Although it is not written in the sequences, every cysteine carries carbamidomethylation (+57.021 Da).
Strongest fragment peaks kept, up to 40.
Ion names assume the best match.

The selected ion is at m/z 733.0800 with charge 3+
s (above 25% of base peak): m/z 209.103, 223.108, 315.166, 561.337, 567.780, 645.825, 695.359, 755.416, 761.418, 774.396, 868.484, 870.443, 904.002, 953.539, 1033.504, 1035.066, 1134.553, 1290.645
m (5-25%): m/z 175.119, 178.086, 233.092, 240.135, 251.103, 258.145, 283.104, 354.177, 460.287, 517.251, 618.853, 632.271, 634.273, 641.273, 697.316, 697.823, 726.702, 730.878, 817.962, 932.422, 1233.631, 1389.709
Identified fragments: 175.119 (y1 +R), 618.853 (y10 2+), 761.418 (y13 2+ +GVE), 817.962 (y14 2+ +L), 868.484 (y15 2+ +T), 904.002 (y16 2+ +A), 953.539 (y17 2+ +V), 1035.066 (y18 2+ +Y)
Putative IDs: {"KYVATLGVEVRPLPFHTNR": "highly likely"}
Modifications: none
Formula: C101H161N29O26
Error: +0.6 ppm
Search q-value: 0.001
Neutral mass: 2196.218 Da
Order not shown by the fragments: G7-E9, V10-N18
Likely also present: YSQGNVSAVGVTYDGHTALTR [z=3] - 251.103 (b2), 460.287 (y4), 561.337 (y5), 755.416 (y7), 870.443 (y8), 1033.504 (y9), 1134.553 (y10), 1233.631 (y11), 1290.645 (y12), 1389.709 (y13)

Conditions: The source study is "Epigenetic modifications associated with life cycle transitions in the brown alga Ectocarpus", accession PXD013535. The sample is from Ectocarpus siliculosus. Digestion of the proteins employed trypsin. The instrument in this experiment was Q Exactive HF-X; ions were fragmented by HCD.